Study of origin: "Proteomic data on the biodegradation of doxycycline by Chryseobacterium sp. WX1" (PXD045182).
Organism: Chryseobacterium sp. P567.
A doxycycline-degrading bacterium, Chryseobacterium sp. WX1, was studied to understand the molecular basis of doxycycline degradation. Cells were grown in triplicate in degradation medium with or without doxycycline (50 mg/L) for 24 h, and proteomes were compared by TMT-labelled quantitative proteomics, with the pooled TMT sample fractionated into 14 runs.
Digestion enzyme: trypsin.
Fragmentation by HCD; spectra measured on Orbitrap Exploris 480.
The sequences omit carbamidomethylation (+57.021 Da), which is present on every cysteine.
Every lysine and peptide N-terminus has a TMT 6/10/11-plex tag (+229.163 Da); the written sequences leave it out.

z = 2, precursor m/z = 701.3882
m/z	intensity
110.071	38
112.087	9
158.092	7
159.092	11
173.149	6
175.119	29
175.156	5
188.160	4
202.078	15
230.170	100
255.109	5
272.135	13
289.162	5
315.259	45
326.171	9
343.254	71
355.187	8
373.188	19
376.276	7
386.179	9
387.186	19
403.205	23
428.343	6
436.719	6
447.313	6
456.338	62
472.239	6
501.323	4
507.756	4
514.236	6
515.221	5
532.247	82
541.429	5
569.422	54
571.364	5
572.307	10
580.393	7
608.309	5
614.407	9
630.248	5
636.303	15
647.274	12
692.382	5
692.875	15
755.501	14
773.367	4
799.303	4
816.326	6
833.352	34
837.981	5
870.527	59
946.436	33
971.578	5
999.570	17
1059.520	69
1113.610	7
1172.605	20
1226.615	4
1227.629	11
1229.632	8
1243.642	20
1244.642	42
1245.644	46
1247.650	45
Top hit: ILIWDENNR (almost certain)
Modified residues: only the fixed ones
Chemical formula: C60[13C]4H101N16[15N]O18
Precursor mass error: +0.2 ppm
Share of listed intensity explained: 66%
Bonds covered: 8 of 8
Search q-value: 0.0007
Peak assignments: 230.170 cleaved tag; 532.247 y4; 343.254 b1; 1059.520 y8; 456.338 b2; 870.527 b5; 569.422 b3; 315.259 a1; 833.352 y6; 946.436 y7; 175.119 y1; 403.205 y3; 999.570 b6; 692.875 p-NH3++; 755.501 b4; 272.135 y2-NH3; 647.274 y5; 159.092 imm. W; 386.179 y3-NH3; 112.087 imm. R-NH3; 158.092 y1-NH3; 1113.610 b7; 514.236 y4-H2O; 816.326 y6-NH3; 428.343 a2; 541.429 a3; 289.162 y2; 692.382 p-H2O++; 515.221 y4-NH3; 630.248 y5-NH3; 971.578 a6